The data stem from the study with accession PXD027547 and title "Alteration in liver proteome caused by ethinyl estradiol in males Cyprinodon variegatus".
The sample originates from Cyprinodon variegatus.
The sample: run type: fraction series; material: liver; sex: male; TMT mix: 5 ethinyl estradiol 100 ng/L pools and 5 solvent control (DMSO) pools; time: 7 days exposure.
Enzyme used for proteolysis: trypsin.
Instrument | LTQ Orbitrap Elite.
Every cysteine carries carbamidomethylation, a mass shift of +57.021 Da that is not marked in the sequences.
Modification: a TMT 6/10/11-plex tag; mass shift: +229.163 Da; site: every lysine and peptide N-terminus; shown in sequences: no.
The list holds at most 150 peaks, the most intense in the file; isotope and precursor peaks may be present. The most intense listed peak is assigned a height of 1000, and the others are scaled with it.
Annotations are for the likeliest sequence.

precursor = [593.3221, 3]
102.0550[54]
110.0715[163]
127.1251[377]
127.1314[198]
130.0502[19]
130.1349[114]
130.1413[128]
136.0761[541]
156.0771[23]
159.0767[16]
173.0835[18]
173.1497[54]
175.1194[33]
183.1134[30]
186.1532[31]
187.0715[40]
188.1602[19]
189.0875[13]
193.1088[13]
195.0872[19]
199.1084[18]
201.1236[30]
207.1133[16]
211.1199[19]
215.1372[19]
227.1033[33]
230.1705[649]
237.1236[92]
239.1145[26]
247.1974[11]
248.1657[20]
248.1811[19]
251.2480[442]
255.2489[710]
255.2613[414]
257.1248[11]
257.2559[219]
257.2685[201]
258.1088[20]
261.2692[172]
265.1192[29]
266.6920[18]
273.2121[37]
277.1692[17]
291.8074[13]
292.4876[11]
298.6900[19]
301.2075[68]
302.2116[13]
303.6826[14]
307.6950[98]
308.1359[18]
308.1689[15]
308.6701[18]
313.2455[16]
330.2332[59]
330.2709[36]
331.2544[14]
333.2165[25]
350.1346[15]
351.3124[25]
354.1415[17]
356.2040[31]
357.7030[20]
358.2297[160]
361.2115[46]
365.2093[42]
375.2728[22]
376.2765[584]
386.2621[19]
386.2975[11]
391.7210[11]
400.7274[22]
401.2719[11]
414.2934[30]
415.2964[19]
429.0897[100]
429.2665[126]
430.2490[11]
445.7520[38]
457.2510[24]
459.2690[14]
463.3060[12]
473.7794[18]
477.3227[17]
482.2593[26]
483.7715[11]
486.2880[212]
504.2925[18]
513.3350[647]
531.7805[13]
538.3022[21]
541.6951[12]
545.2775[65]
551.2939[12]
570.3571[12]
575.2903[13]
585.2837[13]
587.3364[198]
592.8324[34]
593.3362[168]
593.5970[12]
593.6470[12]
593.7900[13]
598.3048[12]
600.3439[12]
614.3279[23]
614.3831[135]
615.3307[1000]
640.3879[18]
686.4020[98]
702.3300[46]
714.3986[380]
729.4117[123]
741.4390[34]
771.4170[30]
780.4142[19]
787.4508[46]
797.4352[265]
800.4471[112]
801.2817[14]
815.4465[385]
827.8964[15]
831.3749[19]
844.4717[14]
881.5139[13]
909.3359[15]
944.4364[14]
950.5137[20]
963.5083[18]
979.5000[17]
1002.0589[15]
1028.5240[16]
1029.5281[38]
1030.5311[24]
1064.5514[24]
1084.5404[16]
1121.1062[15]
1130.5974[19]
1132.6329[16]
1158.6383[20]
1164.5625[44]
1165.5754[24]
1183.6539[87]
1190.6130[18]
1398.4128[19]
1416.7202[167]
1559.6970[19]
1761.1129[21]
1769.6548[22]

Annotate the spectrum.
376.2765,y1 +K
513.3350,y2 +H
614.3831,y3 +T
307.6950,y3++
729.4117,y4 +D
365.2093,y4++
800.4471,y5 +A
400.7274,y5++
963.5083,y6 +Y
482.2593,y6++
1064.5514,y7 +T
358.2297,b1 +Q
429.2665,b2 +A
486.2880,b3 +G
615.3307,b4 +E
714.3986,b5 +V
815.4465,b6 +T
298.6900,y3-H2O++
356.2040,y4-H2O++
391.7210,y5-H2O++
598.3048,b4-NH3
797.4352,b6-H2O
330.2332,a1
401.2719,a2
587.3364,a4
686.4020,a5
787.4508,a6
159.0767,internal-GE-CO
183.1134,internal-VT-H2O
187.0715,internal-GE
201.1236,internal-VT
211.1199,internal-TH-CO
237.1236,internal-TY-CO
239.1145,internal-TH
258.1088,internal-AGE
265.1192,internal-TY
350.1346,internal-YAD
354.1415,internal-DTH
102.0550,imm E
110.0715,imm H
136.0761,imm Y
230.1705,intact tag
127.1251,reporter
127.1314,reporter
130.1349,reporter
130.1413,reporter

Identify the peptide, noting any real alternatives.
QAGEVTYADTHK
ID confidence: very strong

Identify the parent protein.
Serine and arginine rich splicing factor 4 (A0A3Q2DQ99), residues 35 to 46.

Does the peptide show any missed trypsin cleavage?
No site was missed.